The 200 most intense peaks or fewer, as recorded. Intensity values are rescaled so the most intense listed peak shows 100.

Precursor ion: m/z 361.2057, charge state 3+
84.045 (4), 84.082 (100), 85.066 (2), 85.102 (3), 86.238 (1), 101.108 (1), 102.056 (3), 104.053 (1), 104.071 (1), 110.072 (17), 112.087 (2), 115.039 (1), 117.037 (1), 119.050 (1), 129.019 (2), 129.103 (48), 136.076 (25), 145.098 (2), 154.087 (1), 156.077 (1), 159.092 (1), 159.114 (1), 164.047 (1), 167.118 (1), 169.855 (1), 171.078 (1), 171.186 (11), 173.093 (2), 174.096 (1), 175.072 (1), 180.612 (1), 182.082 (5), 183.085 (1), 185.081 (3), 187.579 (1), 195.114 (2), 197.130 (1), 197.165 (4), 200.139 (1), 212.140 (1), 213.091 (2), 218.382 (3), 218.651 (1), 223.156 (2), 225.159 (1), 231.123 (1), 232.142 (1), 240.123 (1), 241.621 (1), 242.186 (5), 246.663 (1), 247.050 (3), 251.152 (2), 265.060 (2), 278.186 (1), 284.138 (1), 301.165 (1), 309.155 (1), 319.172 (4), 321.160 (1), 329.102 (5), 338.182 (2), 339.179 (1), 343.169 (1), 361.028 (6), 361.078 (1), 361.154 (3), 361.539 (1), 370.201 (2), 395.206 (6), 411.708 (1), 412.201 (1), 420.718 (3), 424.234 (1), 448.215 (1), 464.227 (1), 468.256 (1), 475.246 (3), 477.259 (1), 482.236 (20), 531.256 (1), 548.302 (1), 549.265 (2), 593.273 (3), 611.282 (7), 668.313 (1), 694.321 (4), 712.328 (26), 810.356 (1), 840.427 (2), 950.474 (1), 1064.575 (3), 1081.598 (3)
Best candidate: KIKTESGRY
Conf.: 99%
PTMs: none | Theoretical neutral mass: 1080.5928 Da | Cleavages seen: 8 of 8 | Observed mass: 1080.595 Da
Matched peaks: 84.05 is immonium E-18, 84.08 is immonium K-17, 101.11 is a1, 102.06 is immonium E, 112.09 is immonium R-17, 136.08 is immonium Y, 182.08 is y1, 183.09 is y1 iso1, 225.16 is b2-17, 241.62 is y4^2, 242.19 is b2, 301.17 is int SGR, 321.16 is y2-17, 338.18 is y2, 395.21 is y3, 411.71 is y7-18^2, 412.20 is y7-17^2, 420.72 is y7^2, 464.23 is y4-18, 468.26 is y8-18^2, 477.26 is y8^2, 482.24 is y4, 593.27 is y5-18, 611.28 is y5, 694.32 is y6-18, 712.33 is y6, 840.43 is y7, 1081.60 is p

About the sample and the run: This sample is of Homo sapiens origin. Conditions of this sample: extract: MHC class I immunoprecipitated peptides. Was there a digestion step? No, the peptides were measured without protease treatment. Acquisition was done on orbitrap.